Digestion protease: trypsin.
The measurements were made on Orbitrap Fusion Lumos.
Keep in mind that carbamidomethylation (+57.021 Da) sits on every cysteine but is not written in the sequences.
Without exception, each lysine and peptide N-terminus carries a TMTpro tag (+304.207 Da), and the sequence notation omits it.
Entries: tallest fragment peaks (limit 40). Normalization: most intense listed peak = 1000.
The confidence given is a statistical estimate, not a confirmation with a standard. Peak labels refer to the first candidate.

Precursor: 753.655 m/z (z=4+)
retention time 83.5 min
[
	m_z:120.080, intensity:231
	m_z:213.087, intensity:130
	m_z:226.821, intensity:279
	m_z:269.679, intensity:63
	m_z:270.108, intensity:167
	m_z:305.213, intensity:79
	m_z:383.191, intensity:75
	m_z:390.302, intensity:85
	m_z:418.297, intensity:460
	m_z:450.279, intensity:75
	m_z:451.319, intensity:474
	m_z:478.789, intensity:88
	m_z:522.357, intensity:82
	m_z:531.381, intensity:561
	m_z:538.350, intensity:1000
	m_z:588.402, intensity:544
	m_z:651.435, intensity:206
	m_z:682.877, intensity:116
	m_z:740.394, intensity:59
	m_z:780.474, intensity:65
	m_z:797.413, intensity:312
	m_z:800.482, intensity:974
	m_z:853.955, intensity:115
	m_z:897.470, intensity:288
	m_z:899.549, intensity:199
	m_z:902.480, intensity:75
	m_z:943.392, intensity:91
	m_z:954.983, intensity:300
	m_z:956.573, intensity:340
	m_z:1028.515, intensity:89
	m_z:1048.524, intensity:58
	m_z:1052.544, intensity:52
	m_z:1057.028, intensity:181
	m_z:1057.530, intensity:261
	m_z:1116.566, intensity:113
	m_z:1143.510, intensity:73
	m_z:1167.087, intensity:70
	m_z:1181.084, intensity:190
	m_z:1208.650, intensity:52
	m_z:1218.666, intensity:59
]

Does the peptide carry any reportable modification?
No reportable modification.

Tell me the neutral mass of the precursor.
A neutral mass of 3010.591 Da follows from (m/z − 1.00728) × 4.

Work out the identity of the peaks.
[(451.319, "y1 +K"), (538.350, "y2 +S"), (269.679, "y2(2+)"), (651.435, "y3 +L"), (780.474, "y4 +E"), (1208.650, "y8"), (682.877, "y9(2+) +R"), (740.394, "y10(2+) +D"), (797.413, "y11(2+) +N"), (853.955, "y12(2+) +I"), (897.470, "y13(2+) +S"), (954.983, "y14(2+) +D"), (1028.515, "y15(2+) +F"), (1057.028, "y16(2+) +G"), (418.297, "b1 +L"), (531.381, "b2 +L"), (588.402, "b3 +G"), (800.482, "b5 +PD"), (899.549, "b6 +V"), (956.573, "b7 +G"), (1218.666, "b9 +FD"), (902.480, "b14(2+)"), (1116.566, "b18(2+)"), (1181.084, "b19(2+) +E"), (1048.524, "y16-NH3(2+)"), (390.302, "a1"), (213.087, "int PD"), (270.108, "int GPD"), (383.191, "int LGPD"), (120.080, "imm. F"), (305.213, "tag ion"), (1057.530, "y16(2+)+i")]

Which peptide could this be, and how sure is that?
LLGPDVGFDSINDRPMAEELSK, probability 99%

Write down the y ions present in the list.
y1, y2, y3, y4, y8, y9, y10, y11, y12, y13, y14, y15 and y16.

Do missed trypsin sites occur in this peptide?
There are none.

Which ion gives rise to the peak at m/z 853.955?
That's y12(2+) at m/z 853.955, in other words the last 12 residues (INDRPMAEELSK), charge 2+.

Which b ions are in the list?
b1, b2, b3, b5, b6, b7, b9, b14, b18 and b19.